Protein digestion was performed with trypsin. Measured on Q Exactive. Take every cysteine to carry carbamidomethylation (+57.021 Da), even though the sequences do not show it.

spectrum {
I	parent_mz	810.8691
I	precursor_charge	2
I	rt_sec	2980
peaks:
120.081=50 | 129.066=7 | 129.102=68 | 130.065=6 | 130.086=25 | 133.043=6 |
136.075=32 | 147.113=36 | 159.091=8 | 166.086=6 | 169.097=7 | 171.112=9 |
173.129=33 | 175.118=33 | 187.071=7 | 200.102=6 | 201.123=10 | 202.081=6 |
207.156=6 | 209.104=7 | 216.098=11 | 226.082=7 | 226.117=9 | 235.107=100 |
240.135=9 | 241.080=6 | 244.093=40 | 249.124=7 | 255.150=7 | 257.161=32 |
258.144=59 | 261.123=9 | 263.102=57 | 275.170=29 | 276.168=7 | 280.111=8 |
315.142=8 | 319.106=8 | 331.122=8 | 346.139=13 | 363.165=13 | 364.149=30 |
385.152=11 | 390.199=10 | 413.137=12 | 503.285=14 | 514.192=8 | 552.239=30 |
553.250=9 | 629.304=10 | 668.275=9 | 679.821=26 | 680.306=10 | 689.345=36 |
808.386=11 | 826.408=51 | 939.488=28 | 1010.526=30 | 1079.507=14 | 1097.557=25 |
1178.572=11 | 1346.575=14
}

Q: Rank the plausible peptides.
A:
  DFTCSAIHADLDQK (almost certain)

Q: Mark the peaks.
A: 147.113: y1, 275.170: y2, 390.199: y3, 503.285: y4, 689.345: y6, 826.408: y7, 939.488: y8, 1010.526: y9, 1097.557: y10, 629.304: y11^2, 679.821: y12^2, 263.102: b2, 364.149: b3, 1346.575: b12, 129.102: y1-H2O, 130.086: y1-NH3, 257.161: y2-H2O, 258.144: y2-NH3, 808.386: y7-H2O, 346.139: b3-H2O, 235.107: a2, 187.071: internal AD, 209.104: internal HA, 216.098: internal DQ-CO, 244.093: internal DQ, 249.124: internal FT, 319.106: internal CSA, 120.081: immonium F, 133.043: immonium C(cam)

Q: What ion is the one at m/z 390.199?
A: m/z 390.199, ion y3, the last 3 residues (DQK), charge 1+.

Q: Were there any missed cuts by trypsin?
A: None present.